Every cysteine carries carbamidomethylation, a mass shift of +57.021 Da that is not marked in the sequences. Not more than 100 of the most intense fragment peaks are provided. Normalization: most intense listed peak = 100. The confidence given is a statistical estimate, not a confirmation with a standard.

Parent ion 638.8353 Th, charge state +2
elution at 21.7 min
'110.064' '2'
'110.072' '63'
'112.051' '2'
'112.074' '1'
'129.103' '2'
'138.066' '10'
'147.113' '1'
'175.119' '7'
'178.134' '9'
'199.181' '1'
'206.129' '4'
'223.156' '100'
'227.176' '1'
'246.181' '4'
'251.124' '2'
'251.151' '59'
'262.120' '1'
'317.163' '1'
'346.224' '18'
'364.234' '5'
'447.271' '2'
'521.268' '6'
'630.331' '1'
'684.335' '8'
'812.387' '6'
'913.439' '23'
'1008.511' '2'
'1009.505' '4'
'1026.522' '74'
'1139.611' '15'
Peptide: HILTQYGTSTR - 99%
Mods: none | Calculated mass: 1275.6571 Da | Matched intensity: 91% | Cleavages seen: 7 of 10 | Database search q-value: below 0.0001 | Protein match: HTH-type transcriptional regulator BetI (betI, A1B399) | Organism: Paracoccus denitrificans | Precursor neutral mass: 1275.656 Da
Identified fragments:
ion	m/z
imm. H	110.072
y1	175.119
internal IL-CO	199.181
a2	223.156
internal IL	227.176
b2	251.151
b3-H2O	346.224
b3	364.234
b4-H2O	447.271
y5	521.268
y6	684.335
y7	812.387
y8	913.439
y9-H2O	1008.511
y9-NH3	1009.505
y9	1026.522
y10	1139.611

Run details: The origin of the sample is Paracoccus denitrificans PD1222. Protease: trypsin. The mass spectrometer was Q Exactive.